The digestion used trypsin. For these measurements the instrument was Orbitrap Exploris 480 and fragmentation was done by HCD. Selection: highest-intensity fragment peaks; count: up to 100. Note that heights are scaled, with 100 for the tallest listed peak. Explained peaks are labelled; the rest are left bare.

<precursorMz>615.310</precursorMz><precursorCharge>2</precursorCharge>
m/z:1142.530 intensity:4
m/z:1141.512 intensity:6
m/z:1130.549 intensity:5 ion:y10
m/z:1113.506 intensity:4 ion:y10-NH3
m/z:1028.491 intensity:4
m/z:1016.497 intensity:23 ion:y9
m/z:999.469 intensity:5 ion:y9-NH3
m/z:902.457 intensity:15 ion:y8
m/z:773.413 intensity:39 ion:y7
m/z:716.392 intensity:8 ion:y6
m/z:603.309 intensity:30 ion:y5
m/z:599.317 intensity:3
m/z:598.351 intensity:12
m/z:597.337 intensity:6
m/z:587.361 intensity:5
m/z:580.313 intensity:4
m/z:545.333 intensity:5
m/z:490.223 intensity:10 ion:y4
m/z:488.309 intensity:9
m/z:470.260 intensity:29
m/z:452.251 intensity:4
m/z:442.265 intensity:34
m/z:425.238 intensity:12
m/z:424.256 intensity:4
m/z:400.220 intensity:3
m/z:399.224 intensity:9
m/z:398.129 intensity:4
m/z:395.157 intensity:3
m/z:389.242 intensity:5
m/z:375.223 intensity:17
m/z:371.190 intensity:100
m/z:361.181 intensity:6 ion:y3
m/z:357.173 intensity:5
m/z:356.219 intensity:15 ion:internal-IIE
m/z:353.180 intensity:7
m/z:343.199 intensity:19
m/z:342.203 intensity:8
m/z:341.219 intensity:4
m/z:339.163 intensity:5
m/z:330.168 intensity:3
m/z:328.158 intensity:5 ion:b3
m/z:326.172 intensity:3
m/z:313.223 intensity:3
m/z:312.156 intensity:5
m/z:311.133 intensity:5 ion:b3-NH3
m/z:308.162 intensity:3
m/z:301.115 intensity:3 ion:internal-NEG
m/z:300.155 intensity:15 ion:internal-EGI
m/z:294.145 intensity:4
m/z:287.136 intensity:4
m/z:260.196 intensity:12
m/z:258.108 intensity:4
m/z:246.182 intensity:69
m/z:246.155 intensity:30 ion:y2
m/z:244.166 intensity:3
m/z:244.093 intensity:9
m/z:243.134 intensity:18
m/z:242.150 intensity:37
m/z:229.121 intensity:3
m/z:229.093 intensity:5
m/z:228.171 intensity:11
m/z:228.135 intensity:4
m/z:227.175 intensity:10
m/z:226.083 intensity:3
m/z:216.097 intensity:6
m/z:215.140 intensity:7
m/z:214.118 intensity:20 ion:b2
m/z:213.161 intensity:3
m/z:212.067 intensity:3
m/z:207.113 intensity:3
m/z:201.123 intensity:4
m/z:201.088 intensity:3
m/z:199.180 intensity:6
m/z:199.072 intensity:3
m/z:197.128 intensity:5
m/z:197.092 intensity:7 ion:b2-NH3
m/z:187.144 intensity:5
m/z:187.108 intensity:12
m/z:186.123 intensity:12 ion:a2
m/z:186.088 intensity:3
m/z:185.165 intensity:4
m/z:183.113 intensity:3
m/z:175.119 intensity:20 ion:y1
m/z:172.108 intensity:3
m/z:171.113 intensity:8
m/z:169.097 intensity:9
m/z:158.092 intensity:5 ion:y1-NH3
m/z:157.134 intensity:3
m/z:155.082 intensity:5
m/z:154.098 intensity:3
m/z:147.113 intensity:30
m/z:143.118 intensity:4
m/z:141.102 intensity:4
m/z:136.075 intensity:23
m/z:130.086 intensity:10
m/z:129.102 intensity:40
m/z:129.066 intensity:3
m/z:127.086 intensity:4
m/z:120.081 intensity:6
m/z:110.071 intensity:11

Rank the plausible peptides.
1. VNNEGIIEDAR, probability 99%

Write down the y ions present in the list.
y1, y2, y3, y4, y5, y6, y7, y8, y9 and y10.